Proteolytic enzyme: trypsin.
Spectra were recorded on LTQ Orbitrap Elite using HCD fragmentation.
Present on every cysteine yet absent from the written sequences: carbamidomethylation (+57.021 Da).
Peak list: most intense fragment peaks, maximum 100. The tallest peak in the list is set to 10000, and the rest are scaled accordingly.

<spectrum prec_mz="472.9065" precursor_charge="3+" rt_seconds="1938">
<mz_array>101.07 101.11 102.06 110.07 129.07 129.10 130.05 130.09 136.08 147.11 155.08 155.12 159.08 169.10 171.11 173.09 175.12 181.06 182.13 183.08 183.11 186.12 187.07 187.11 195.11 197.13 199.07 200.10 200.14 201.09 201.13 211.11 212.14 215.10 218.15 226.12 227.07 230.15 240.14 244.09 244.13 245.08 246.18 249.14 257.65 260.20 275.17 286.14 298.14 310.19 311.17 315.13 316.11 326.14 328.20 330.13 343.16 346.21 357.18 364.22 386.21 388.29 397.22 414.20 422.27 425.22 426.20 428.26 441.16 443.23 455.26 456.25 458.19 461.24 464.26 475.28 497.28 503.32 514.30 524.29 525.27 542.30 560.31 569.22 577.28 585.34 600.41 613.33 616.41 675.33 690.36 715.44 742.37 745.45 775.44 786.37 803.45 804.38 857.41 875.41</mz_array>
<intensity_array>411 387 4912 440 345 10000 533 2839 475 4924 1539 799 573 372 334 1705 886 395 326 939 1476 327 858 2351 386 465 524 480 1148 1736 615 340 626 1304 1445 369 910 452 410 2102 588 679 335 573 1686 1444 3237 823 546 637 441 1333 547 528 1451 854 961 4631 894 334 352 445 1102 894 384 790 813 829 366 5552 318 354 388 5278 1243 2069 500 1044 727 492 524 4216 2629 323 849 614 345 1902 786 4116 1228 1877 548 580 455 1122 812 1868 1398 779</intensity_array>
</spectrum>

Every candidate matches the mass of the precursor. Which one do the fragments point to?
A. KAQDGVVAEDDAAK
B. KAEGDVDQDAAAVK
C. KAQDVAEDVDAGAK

The answer is C, KAQDVAEDVDAGAK. b and y ions with a match: 5 for A, 5 for B and 16 for C.

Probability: 99%
Peak labels: 147.11 [y1] | 218.15 [y2] | 275.17 [y3] | 346.21 [y4] | 461.24 [y5] | 560.31 [y6] | 675.33 [y7] | 804.38 [y8] | 875.41 [y9] | 200.14 [b2] | 328.20 [b3] | 443.23 [b4] | 542.30 [b5] | 613.33 [b6] | 742.37 [b7] | 857.41 [b8] | 129.10 [y1-H2O] | 130.09 [y1-NH3] | 201.13 [y2-NH3] | 786.37 [y8-H2O] | 182.13 [b2-H2O] | 183.11 [b2-NH3] | 310.19 [b3-H2O] | 311.17 [b3-NH3] | 425.22 [b4-H2O] | 426.20 [b4-NH3] | 524.29 [b5-H2O] | 525.27 [b5-NH3] | 101.11 [a1] | 585.34 [a6] | 129.07 [int AG] | 159.08 [int DA-CO] | 171.11 [int VA] | 173.09 [int AE-CO] | 183.08 [int AE-H2O] | 187.07 [int DA] | 187.11 [int DV-CO] | 200.10 [int AQ] | 201.09 [int AE] | 215.10 [int DV] | 227.07 [int ED-H2O] | 244.09 [int QD] | 245.08 [int ED] | 286.14 [int DVA] | 315.13 [int AQD] | 330.13 [int DVD] | 343.16 [int QDV] | 414.20 [int AQDV] | 101.07 [Q immonium] | 102.06 [E immonium]